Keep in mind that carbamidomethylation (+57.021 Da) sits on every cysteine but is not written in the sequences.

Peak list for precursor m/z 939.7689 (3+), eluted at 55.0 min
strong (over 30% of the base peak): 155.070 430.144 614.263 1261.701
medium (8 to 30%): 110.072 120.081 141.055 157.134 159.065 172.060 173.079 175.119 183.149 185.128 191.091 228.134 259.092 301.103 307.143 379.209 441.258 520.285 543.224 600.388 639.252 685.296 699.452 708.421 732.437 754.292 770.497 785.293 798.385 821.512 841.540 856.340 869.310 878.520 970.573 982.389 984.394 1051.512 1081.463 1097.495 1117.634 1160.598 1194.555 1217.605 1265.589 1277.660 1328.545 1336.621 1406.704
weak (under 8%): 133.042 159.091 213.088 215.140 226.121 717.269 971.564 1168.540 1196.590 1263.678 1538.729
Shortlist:
#1 ASGEDGEAPAGGPWEECFEAAVQLALR (confidence 0.90)
Modifications: only the fixed ones
Chemical formula: C121H181N33O43S
Monoisotopic mass: 2816.2712 Da
Explained intensity: 16%
Backbone bonds with an ion: 10 of 26
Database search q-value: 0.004
Protein: Inositol-1-monophosphatase (IMPA2, A0ABI0NM26)
Residues: 3-29
Organism: Bos taurus
Neutral mass: 2816.285 Da
Residues the ladder does not order: A1-A8, P9-E15, Q23-L26
Peak labels: 120.081 = Imm-F | 133.042 = Imm-C(cam) | 159.091 = Imm-W | 175.119 = y1+ | 600.388 = y5+ | 699.452 = y6+ | 717.269 = b8+ | 770.497 = y7+ | 841.540 = y8+ | 970.573 = y9+ | 1117.634 = y10+ | 1277.660 = y11+ | 1406.704 = y12+

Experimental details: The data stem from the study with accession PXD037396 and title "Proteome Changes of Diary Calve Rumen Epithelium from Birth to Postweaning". The sample comes from Bos taurus. Sample conditions: strain: Holstein; material: rumen epithelium. For digestion, trypsin was used. Fragmentation: HCD; instrument: Q Exactive HF.